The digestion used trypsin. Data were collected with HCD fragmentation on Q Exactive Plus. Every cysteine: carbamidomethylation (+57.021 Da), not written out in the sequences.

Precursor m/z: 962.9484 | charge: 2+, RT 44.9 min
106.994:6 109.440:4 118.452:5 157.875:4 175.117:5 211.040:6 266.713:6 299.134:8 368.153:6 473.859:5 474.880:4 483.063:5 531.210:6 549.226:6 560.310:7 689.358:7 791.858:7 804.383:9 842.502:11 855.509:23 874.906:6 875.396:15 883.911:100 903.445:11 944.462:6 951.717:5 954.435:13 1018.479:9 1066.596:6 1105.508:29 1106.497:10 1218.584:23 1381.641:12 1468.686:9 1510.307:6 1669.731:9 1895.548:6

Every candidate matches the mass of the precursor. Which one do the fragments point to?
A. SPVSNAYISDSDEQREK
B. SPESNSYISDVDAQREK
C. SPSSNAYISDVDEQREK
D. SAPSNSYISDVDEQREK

Option: D; peptide: SAPSNSYISDVDEQREK. Matched b and y ions: 3 for A, 1 for B, 8 for C and 11 for D.

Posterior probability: 99%
Assignments: [(299.134, "internal-PSN"), (549.226, "internal-PSNSY"), (560.310, "y(4)"), (689.358, "y(5)"), (791.858, "y(13)^2+"), (804.383, "y(6)"), (874.906, "y(15)-H2O^2+"), (875.396, "y(15)-NH3^2+"), (883.911, "y(15)^2+"), (903.445, "y(7)"), (954.435, "precursor-NH3^2+"), (1018.479, "y(8)"), (1105.508, "y(9)"), (1218.584, "y(10)"), (1381.641, "y(11)"), (1468.686, "y(12)")]